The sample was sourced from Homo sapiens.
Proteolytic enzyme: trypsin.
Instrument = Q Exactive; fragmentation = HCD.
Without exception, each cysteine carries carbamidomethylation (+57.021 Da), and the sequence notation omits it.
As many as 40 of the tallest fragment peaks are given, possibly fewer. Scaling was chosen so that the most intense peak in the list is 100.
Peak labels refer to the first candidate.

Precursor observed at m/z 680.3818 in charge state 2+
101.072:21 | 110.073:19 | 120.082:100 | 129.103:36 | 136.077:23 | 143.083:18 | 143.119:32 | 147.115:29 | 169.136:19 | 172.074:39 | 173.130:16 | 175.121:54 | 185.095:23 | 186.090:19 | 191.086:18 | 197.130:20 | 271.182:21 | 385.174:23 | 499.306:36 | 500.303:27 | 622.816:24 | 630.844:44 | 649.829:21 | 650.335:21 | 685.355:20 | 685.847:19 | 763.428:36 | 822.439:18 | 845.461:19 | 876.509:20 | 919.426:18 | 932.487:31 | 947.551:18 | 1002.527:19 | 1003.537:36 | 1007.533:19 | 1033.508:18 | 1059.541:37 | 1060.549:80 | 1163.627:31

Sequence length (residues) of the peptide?
It has 13 residues.

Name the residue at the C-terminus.
Lysine (K)

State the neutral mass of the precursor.
Neutral mass = 2 × (m/z − 1.00728) = 1358.749 Da.

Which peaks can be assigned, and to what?
147.115: y1 +K; 763.428: y7; 876.509: y8 +I; 947.551: y9 +A; 1163.627: y11 +SE; 630.844: y12 2+ +P; 197.130: b2 +VP; 129.103: y1-H2O; 169.136: a2; 385.174: internal PSEA

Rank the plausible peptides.
VPSEAISLSETVK (99%)

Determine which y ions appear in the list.
y1, y7, y8, y9, y11 and y12.

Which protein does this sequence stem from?
CD109 antigen (CD109, Q6YHK3), residues 1326 to 1338.

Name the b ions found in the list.
b2.

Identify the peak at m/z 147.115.
m/z 147.115 is labelled y1, which refers to the last residue (K), charge 1+.